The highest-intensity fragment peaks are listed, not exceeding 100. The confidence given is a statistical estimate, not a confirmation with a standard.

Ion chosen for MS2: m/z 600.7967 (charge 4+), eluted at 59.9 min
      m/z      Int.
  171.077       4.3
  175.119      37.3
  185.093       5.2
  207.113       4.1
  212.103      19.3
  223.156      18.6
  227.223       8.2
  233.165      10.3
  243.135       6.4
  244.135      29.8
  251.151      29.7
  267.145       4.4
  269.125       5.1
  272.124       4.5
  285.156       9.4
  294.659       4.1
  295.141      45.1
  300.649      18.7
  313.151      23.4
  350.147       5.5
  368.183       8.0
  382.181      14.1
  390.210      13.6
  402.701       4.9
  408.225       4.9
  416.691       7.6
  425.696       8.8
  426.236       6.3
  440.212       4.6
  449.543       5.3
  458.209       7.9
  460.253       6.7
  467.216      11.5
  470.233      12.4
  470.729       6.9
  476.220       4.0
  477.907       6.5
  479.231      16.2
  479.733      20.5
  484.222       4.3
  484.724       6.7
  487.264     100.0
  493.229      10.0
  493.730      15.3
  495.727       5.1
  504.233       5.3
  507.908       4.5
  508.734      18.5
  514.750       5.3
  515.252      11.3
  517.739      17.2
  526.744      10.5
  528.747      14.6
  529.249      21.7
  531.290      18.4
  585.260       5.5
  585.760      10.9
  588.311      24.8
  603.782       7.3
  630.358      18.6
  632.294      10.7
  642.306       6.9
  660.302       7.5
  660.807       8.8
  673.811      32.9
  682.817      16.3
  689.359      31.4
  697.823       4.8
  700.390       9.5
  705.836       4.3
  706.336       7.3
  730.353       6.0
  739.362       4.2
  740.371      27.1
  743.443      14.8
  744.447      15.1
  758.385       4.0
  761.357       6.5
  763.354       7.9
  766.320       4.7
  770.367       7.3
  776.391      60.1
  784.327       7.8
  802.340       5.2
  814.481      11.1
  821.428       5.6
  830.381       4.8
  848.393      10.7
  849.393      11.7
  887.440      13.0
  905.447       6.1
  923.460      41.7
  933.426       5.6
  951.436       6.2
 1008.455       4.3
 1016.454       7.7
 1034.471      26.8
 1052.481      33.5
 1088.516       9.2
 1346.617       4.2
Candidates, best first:
1) HLPHDYSTTPGGTLFSTTPGGTR: very high, 99%
Elemental formula: C105H158N30O35
Theoretical neutral mass: 2399.1506 Da
Error: +3.0 ppm
Bonds covered: 17 of 22
Protein: Eukaryotic translation initiation factor 4E-binding protein 1 (eif4ebp1, Q6PFS8)
Taxon: Danio rerio
Neutral mass: 2399.158 Da
Residues whose order the peaks leave open: H1-L2, P3-H4, P10-G11, G20-T22
Explained peaks: 175.119: y1 +R | 390.210: y4 +GGT | 487.264: y5 +P | 244.135: y5(2+) | 588.311: y6 +T | 294.659: y6(2+) | 689.359: y7 +T | 776.391: y8 +S | 923.460: y9 +F | 251.151: b2 +HL | 243.135: b4(2+) +PH | 300.649: b5(2+) +D | 763.354: b6 +Y | 382.181: b6(2+) | 425.696: b7(2+) +S | 951.436: b8 +T | 476.220: b8(2+) | 1052.481: b9 +T | 526.744: b9(2+) | 603.782: b11(2+) +PG | 632.294: b12(2+) +G | 682.817: b13(2+) +T | 739.362: b14(2+) +L | 470.233: y5-NH3 | 758.385: y8-H2O | 905.447: y9-H2O | 416.691: b7-H2O(2+) | 933.426: b8-H2O | 467.216: b8-H2O(2+) | 1034.471: b9-H2O | 517.739: b9-H2O(2+) | 1346.617: b13-H2O | 673.811: b13-H2O(2+) | 730.353: b14-H2O(2+) | 223.156: a2 | 212.103: internal-PGG | 313.151: internal-TPGG | 350.147: internal-PHD | 426.236: internal-PGGTL

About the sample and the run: This one is from Danio rerio. Proteolysis: trypsin. Fragmentation = HCD.